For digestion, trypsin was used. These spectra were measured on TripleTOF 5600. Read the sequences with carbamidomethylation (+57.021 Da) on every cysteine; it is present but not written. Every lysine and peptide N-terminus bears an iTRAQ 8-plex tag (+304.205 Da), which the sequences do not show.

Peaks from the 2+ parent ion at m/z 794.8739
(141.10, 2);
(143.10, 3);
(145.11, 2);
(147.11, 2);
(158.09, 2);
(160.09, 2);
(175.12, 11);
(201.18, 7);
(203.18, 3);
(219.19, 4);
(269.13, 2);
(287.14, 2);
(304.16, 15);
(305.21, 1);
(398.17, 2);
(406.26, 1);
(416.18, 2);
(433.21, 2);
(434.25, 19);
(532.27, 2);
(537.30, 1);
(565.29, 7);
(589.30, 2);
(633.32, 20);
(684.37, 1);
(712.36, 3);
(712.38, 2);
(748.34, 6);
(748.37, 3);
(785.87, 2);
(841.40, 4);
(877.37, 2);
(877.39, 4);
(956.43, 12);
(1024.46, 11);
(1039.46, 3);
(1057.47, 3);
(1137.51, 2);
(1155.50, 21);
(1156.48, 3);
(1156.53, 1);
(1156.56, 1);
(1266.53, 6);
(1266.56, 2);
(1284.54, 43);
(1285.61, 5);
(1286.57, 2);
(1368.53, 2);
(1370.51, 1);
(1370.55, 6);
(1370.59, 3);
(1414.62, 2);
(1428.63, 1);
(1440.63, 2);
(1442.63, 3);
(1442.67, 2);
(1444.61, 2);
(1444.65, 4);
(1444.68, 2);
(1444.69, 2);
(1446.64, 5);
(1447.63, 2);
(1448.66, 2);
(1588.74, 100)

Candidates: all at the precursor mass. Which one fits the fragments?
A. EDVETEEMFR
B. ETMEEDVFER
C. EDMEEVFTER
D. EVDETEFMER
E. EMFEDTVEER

(E)
Matches (b and y ions) = 4 for A, 7 for B, 6 for C, 6 for D and 18 for E.

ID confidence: 99%
Labelled peaks:
175.12 y1
304.16 y2
433.21 y3
532.27 y4
633.32 y5
748.34 y6
877.39 y7
1024.46 y8
1155.50 y9
434.25 b1
565.29 b2
712.36 b3
841.40 b4
956.43 b5
1057.47 b6
1156.56 b7
1285.61 b8
1414.62 b9
158.09 y1-NH3
287.14 y2-NH3
416.18 y3-NH3
1137.51 y9-H2O
1039.46 b6-H2O
406.26 a1
537.30 a2
684.37 a3
785.87 p-H2O++
1588.74 p
305.21 cleaved tag